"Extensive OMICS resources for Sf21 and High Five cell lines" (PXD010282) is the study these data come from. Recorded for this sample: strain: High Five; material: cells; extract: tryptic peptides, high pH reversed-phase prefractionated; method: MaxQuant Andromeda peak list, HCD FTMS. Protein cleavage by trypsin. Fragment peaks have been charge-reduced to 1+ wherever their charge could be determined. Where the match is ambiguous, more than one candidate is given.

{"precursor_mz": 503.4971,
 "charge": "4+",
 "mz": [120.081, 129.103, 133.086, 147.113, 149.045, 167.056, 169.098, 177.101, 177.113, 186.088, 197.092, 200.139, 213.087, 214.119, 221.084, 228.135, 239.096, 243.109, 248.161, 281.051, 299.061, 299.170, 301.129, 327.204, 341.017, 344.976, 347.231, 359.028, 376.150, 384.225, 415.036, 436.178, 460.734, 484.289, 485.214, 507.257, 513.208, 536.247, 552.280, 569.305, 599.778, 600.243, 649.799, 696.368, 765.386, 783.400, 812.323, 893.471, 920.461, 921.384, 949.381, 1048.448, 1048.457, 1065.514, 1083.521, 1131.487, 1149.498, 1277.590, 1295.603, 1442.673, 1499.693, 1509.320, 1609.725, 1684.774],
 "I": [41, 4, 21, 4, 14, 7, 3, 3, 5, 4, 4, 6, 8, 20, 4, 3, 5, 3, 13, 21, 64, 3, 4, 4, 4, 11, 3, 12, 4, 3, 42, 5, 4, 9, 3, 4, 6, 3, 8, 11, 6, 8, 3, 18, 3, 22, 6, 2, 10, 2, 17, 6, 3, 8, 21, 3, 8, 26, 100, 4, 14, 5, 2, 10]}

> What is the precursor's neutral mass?
Take the m/z, subtract 1.00728, multiply what remains by 4, and you get 2009.959 Da.

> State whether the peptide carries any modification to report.
Negative.

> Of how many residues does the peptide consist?
Residue count: 18.

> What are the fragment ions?
y(1) at 147.113, y(2) at 248.161, y(3) at 347.231, y(4) at 484.289, y(6) at 696.368, y(7) at 783.400, y(8) at 920.461, y(8)++ at 460.734, y(9) at 1083.521, y(10)++ at 599.778, y(11) at 1295.603, y(12) at 1442.673, y(13) at 1499.693, y(15) at 1684.774, b(2) at 214.119, b(3) at 327.204, b(4) at 384.225, b(6) at 569.305, y(1)-H2O at 129.103, y(7)-H2O at 765.386, y(9)-H2O at 1065.514, y(11)-H2O at 1277.590, b(2)-NH3 at 197.092, b(6)-NH3 at 552.280, b(12)-NH3++ at 649.799, internal-GQ at 186.088, internal-NL-CO at 200.139, internal-PD at 213.087, internal-NL at 228.135, internal-GQG at 243.109, internal-LGQ at 299.170, internal-YH at 301.129, internal-PDY at 376.150, internal-YHSP at 485.214, internal-PDYH at 513.208, internal-PDYHS at 600.243, Imm-F at 120.081

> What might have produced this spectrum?
VNLGQGFPDYHSPDHVTK
Chance of being right: 0.99
Also possible: none found

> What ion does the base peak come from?
At m/z 1295.603 the ion is y(11), which denotes the last 11 residues (PDYHSPDHVTK), charge 1+.

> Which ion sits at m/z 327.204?
The peak at m/z 327.204 is assigned to b(3), which represents the first 3 residues (VNL), charge 1+.

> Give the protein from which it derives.
Kynurenine--oxoglutarate transaminase 3 isoform X1 (LOC113494548, A0A7E5VKD2, Trichoplusia ni), residues 73 to 90.

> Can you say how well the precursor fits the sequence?
The m/z calculates to 503.4972, so the error is -0.1 ppm.